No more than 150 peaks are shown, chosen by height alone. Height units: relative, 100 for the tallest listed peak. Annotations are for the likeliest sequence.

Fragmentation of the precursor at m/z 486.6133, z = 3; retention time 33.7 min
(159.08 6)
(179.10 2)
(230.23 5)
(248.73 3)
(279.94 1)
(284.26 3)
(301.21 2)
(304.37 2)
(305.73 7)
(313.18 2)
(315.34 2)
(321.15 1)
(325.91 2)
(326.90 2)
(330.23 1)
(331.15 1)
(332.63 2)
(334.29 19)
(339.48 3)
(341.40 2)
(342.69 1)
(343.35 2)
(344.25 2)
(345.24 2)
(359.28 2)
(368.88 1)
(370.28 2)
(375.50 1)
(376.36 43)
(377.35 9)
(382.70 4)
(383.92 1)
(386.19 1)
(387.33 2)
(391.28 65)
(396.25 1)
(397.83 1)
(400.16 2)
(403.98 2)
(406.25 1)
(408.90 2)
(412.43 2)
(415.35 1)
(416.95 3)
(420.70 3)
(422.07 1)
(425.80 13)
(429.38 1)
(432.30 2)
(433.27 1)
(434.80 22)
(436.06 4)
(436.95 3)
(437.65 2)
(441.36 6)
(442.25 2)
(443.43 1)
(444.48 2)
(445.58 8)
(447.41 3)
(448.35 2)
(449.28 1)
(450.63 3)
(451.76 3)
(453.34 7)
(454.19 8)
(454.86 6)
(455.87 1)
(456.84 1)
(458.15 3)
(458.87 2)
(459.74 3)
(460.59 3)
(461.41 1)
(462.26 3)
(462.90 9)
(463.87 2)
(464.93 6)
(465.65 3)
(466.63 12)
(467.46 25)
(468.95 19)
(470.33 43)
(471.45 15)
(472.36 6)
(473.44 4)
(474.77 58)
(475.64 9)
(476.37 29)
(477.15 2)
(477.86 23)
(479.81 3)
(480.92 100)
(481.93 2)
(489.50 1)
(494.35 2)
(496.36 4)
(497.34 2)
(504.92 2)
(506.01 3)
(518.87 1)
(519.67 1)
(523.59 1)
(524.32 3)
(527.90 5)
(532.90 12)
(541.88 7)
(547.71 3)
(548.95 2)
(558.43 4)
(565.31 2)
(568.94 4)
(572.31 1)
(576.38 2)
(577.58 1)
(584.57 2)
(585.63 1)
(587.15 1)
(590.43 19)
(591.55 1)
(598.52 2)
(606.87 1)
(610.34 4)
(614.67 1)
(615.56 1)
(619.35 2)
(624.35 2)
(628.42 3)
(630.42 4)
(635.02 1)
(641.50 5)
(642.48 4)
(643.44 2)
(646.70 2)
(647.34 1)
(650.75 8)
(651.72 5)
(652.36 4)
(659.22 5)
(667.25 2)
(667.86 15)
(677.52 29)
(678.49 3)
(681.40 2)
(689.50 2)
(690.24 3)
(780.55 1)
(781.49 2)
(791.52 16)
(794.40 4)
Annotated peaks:
y1 376.36
y3 590.43
y4 677.52
y5 791.52
b3++ 334.29
b4 781.49
b4++ 391.28
b5++ 434.80
b5-H2O++ 425.80
b6-H2O++ 476.37
b7-H2O++ 532.90
prec-H2O+++ 480.92
imm. W 159.08
y1 isotope 377.35
y3 isotope 591.55
y4 isotope 678.49
Best candidate: (tmt)-NHWNSTIK(tmt), 95%
Mods: a TMT 6/10/11-plex tag on the N-terminus and a TMT 6/10/11-plex tag on K8; Calculated mass: 1456.8192 Da; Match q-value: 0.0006; Taxon: Homo sapiens; Neutral mass: 1456.818 Da; Order not fixed by the main ion series: N1-W3, T6-I7

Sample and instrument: Species of origin: Homo sapiens. Sample details: run type: fraction series; strain: Jurkat; material: cells; health: T-cell acute lymphoblastic leukemia cell line; time: 4 hours; tmt channels: vehicle (DMSO) x3, ALV1 1 µM, ALV2 1 µM; fraction: 16. Protease: trypsin. Fragmentation by CID; spectra measured on Orbitrap Fusion Lumos. The fragment scans are low resolution (about ±0.5 m/z).